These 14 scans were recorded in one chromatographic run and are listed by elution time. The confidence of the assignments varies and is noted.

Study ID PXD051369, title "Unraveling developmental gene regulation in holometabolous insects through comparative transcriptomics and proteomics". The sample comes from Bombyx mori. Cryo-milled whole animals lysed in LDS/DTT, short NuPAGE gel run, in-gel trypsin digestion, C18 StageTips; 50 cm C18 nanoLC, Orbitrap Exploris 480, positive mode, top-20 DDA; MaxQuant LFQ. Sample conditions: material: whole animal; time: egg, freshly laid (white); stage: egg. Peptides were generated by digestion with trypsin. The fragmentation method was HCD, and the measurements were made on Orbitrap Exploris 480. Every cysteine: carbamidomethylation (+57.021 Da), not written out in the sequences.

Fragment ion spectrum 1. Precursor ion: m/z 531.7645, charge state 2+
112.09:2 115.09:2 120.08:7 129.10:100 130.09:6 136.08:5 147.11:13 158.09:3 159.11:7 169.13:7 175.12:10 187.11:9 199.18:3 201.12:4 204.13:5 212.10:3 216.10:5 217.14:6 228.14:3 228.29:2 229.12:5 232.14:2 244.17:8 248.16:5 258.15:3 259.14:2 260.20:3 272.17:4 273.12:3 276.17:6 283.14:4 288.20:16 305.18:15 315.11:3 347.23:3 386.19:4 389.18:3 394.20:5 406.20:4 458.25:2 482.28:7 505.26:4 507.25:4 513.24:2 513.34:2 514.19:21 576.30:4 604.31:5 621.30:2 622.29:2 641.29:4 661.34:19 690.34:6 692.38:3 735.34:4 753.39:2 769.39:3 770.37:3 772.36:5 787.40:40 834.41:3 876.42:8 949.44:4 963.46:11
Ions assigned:
m/z 147.11: y1
m/z 248.16: y2
m/z 347.23: y3
m/z 507.25: y4
m/z 604.31: y5
m/z 661.34: y6
m/z 876.42: y8
m/z 963.46: y9
m/z 187.11: b2
m/z 129.10: y1-H2O
m/z 130.09: y1-NH3
m/z 772.36: y7-NH3
m/z 386.19: y7-H2O++
m/z 159.11: a2
m/z 273.12: SQG internal
m/z 283.14: QGP internal
m/z 315.11: GPC internal
Call: VSSQGPCVTK [99%]

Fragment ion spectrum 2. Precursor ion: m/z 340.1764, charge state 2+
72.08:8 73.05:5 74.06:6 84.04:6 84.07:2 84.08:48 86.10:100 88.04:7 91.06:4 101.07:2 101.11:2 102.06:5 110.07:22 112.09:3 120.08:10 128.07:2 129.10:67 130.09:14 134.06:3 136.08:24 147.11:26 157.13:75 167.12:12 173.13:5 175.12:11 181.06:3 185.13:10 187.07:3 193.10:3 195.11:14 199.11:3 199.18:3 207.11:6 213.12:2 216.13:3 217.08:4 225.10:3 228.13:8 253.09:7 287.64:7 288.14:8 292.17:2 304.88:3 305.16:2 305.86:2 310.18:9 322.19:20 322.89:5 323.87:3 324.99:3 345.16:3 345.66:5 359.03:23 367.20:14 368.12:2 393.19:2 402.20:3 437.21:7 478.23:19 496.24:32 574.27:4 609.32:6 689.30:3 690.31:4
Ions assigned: nothing assigned
Call: no confident match

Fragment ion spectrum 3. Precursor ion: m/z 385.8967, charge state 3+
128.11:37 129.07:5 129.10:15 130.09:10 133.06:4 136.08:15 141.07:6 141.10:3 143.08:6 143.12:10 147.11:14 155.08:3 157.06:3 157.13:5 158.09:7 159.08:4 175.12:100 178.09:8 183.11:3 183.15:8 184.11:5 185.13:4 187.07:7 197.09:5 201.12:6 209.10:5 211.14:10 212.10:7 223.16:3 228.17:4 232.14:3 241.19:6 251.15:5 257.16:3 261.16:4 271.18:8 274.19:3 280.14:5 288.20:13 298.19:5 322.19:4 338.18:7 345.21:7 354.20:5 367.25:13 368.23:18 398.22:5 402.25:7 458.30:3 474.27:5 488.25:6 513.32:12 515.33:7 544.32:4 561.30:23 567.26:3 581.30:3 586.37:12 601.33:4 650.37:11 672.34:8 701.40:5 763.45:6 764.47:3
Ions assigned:
m/z 175.12: y1
m/z 288.20: y2
m/z 513.32: y4
m/z 257.16: y4++
m/z 650.37: y5
m/z 763.45: y6
m/z 185.13: b2
m/z 322.19: b6++
m/z 158.09: y1-NH3
m/z 271.18: y2-NH3
m/z 157.13: a2
m/z 228.17: a3
m/z 280.14: AAH internal
Call: IAAHLHPQIR [80%]

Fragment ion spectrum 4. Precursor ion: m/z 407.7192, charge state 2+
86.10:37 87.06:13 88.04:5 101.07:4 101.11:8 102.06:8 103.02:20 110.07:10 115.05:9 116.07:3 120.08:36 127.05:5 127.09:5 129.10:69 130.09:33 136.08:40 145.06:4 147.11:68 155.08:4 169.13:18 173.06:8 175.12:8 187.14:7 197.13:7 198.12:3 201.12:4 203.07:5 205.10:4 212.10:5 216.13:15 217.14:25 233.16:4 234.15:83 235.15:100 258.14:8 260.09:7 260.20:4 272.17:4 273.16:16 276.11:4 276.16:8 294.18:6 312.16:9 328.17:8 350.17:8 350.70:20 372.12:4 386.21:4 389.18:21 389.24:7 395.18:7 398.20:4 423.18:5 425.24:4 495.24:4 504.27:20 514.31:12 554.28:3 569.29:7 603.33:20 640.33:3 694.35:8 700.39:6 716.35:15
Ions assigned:
m/z 147.11: y1
m/z 276.16: y2
m/z 389.24: y3
m/z 504.27: y4
m/z 603.33: y5
m/z 700.39: y6
m/z 350.70: y6++
m/z 115.05: b2
m/z 212.10: b3
m/z 129.10: y1-H2O
m/z 130.09: y1-NH3
m/z 258.14: y2-H2O
m/z 87.06: a2
m/z 312.16: PVD internal
m/z 425.24: PVDL internal
m/z 554.28: PVDLE internal
m/z 86.10: Imm-L/I
m/z 88.04: Imm-D
m/z 101.11: Imm-K
m/z 102.06: Imm-E
Call: GGPVDLEK [95%]

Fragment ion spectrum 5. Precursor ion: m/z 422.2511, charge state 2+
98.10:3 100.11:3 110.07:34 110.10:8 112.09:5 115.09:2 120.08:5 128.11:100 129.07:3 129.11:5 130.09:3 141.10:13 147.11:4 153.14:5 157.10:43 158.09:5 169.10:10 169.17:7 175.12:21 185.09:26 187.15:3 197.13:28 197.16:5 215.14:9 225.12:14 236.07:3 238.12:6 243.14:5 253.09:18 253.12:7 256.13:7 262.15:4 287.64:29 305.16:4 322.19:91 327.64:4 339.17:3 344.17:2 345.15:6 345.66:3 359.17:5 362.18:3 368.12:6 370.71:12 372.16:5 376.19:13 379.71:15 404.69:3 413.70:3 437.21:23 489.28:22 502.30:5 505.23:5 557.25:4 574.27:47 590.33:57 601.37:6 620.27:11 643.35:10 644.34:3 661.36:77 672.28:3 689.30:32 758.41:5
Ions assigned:
m/z 147.11: y1
m/z 502.30: y4
m/z 601.37: y5
m/z 243.14: b2
m/z 130.09: y1-NH3
m/z 225.12: b2-H2O
m/z 215.14: a2
Call: EIVNQLK [25%]

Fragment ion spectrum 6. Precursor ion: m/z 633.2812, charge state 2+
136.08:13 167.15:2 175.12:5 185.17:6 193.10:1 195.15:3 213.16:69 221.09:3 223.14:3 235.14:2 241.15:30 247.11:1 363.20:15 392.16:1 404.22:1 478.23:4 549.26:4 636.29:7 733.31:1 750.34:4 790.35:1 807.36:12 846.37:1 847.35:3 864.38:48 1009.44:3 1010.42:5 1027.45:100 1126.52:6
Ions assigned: nothing assigned
Call: not identified

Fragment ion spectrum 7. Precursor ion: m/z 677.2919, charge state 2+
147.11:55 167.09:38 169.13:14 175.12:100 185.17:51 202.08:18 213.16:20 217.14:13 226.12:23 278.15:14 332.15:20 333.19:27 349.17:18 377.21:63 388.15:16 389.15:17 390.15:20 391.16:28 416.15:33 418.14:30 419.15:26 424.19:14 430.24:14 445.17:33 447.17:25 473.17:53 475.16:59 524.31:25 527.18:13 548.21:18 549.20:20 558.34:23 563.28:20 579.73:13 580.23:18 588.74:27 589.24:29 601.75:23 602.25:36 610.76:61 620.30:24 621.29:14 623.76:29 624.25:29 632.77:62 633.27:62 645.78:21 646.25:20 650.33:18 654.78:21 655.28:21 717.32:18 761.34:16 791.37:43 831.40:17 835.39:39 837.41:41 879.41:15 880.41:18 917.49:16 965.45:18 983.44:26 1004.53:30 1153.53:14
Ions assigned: nothing assigned
Call: not identified

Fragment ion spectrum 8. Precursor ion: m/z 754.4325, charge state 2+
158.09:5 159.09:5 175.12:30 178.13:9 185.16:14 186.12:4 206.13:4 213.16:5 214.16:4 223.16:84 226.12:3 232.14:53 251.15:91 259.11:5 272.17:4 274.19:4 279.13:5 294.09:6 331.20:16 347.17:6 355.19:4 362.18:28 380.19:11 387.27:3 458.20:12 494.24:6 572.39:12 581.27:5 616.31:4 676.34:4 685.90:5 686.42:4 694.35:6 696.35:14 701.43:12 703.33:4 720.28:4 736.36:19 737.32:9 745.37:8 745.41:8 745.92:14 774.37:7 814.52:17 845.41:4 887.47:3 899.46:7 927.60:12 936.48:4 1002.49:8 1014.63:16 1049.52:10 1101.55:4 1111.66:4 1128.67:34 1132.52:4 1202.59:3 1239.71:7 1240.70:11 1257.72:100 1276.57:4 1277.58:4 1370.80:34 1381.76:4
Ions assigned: nothing assigned
Call: no confident match

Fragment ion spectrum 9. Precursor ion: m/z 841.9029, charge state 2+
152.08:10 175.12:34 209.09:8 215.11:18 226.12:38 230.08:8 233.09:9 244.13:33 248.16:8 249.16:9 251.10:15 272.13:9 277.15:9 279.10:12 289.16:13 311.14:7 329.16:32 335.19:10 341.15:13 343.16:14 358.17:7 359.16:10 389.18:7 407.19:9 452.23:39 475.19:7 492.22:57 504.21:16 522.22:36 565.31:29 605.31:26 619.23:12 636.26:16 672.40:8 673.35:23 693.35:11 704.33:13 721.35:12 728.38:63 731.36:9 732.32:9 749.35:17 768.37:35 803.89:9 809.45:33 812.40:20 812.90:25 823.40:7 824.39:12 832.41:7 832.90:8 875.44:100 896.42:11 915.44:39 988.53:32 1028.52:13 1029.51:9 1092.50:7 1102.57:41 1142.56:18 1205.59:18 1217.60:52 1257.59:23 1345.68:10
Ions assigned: nothing assigned
Call: unassigned

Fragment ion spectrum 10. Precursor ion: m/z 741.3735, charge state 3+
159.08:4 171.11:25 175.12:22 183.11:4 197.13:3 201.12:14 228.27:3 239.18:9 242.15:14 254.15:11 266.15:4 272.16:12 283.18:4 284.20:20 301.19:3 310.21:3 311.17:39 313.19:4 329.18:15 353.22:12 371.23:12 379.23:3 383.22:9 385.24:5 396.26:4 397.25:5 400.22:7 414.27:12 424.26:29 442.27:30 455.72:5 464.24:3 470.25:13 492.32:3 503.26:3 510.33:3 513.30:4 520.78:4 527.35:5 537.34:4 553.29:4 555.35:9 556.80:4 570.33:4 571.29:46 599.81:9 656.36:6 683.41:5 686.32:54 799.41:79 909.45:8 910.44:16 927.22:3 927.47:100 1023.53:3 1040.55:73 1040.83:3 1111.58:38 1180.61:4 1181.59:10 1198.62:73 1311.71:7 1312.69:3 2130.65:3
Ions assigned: nothing assigned
Call: none found
Seems to contain ions of: GLISALQLDTSAHR, charge 2, m/z 741.41; its peaks: b2 171.11, y1 175.12, b3 284.20, b4 371.23, y3 383.22, b5 442.27, y4 470.25, b6 555.35, y5 571.29, b7 683.41, y6 686.32, y7 799.41, y8 927.47, y9 1040.55, y10 1111.58, y11 1198.62

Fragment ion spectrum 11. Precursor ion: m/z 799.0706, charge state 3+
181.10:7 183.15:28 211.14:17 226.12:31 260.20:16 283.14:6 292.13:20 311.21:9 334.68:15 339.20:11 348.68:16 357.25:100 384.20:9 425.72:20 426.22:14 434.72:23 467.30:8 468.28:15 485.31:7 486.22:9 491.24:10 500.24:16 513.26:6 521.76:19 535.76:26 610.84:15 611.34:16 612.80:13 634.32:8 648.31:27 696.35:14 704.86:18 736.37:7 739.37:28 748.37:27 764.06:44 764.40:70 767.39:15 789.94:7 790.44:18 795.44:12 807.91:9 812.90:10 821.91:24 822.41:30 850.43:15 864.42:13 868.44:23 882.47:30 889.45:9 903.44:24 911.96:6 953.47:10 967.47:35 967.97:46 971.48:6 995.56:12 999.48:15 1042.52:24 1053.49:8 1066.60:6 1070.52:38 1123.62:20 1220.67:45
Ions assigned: nothing assigned
Call: no peptide assigned

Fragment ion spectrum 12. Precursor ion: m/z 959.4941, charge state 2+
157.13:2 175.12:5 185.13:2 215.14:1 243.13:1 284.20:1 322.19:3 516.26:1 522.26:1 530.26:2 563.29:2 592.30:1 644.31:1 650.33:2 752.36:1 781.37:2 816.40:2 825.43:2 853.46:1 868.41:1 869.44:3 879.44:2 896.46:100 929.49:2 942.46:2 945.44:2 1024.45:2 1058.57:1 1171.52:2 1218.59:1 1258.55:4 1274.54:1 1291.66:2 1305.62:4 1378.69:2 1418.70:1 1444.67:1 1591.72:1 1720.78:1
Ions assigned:
m/z 175.12: y1
m/z 1218.59: y12
m/z 1305.62: y13
m/z 1418.70: y14
m/z 243.13: b2
m/z 942.46: y10-NH3
m/z 644.31: y13-H2O++
m/z 215.14: a2
Call: ELVSAISCVSAEAVQGAAR [90%]
Looks chimeric with: AIVM(+15.99)AHAPDHVEFSVSFQDMSPQYR, charge 3, m/z 960.11; its peaks: b2 185.13, b3 284.20, y4 563.29, y5 650.33, y6 781.37, y8 1024.45, y9 1171.52, y10 1258.55, y13 1591.72

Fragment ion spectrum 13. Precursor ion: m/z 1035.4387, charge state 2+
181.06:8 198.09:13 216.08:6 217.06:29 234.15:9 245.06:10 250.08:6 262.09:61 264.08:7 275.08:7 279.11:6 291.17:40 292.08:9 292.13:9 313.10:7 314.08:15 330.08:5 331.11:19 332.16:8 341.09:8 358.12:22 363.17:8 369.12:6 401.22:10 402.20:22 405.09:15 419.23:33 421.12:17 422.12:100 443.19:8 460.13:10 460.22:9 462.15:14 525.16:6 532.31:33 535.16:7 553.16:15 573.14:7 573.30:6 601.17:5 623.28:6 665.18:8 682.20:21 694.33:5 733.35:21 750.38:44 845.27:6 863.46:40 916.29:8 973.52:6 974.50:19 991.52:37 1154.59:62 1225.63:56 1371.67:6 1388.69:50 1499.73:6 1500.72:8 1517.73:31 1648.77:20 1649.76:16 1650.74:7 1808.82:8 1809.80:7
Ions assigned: nothing assigned
Call: none found

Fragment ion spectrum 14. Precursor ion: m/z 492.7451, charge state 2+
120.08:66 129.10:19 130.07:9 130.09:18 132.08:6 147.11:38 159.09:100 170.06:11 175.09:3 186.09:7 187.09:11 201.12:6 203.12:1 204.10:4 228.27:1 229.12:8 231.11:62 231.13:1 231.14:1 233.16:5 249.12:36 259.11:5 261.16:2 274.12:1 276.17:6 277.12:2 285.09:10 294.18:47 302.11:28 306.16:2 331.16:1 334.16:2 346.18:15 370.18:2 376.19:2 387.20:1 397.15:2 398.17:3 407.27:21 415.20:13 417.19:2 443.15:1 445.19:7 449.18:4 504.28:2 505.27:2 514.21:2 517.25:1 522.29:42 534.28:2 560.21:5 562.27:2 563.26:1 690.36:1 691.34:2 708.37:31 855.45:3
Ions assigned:
m/z 147.11: y1
m/z 294.18: y2
m/z 407.27: y3
m/z 522.29: y4
m/z 708.37: y5
m/z 855.45: y6
m/z 277.12: b2
m/z 129.10: y1-H2O
m/z 130.09: y1-NH3
m/z 276.17: y2-H2O
m/z 505.27: y4-NH3
m/z 690.36: y5-H2O
m/z 691.34: y5-NH3
m/z 346.18: y5-NH3++
m/z 259.11: b2-H2O
m/z 445.19: b3-H2O
m/z 560.21: b4-H2O
m/z 249.12: a2
m/z 201.12: DL-CO internal
m/z 229.12: DL internal
m/z 233.16: LF-CO internal
m/z 261.16: LF internal
m/z 274.12: WD-CO internal
m/z 302.11: WD internal
m/z 306.16: FW-CO internal
m/z 334.16: FW internal
m/z 376.19: DLF internal
m/z 415.20: WDL internal
m/z 449.18: FWD internal
m/z 562.27: FWDL internal
m/z 120.08: Imm-F
m/z 159.09: Imm-W
Call: EFWDLFK [95%]